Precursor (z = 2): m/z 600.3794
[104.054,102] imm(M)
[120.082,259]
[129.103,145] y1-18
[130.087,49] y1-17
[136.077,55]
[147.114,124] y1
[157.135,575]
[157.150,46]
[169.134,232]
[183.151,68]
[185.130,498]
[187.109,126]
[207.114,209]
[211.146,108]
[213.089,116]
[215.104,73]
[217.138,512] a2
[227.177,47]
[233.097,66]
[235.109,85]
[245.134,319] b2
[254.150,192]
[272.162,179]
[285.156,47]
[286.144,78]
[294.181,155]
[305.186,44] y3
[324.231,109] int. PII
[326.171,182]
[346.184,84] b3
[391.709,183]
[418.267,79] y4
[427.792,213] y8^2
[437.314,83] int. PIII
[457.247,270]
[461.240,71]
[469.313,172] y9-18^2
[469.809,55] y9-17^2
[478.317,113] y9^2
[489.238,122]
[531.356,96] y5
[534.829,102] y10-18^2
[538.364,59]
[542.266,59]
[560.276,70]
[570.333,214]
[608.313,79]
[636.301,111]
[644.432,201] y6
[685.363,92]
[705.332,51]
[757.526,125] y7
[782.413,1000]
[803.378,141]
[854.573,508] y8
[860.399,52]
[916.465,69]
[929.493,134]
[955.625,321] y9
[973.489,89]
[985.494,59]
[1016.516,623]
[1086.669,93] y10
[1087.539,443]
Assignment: IMTPIIILSAK, 0.99
Chemical formula: C56H102N12O14S
Mass error: +6.9 ppm
Backbone bonds with an ion: 9 of 10
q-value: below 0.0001
Probably mixed in: LASFPDIYFK (2+), giving b2 185.130, b3 272.162, y2 294.181, y3 457.247, y4 570.333, y5 685.363, y6 782.413, y8 1016.516

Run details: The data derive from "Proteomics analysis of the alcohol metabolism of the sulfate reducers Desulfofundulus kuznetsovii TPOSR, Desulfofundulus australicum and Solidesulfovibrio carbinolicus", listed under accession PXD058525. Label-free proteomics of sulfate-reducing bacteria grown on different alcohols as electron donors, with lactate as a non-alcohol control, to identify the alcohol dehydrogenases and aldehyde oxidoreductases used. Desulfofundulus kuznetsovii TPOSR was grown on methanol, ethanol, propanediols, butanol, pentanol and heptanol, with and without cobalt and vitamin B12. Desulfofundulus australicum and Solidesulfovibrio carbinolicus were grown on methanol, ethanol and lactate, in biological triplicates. The sample: material: cells; genotype: wild type; treatment: electron donor: methanol; dose: 20 mM; medium: sulfate basal medium with cobalt and vitamin B12; time: mid-exponential phase. Digestion: trypsin. The spectra come from Orbitrap Exploris 480, and fragmentation was by HCD.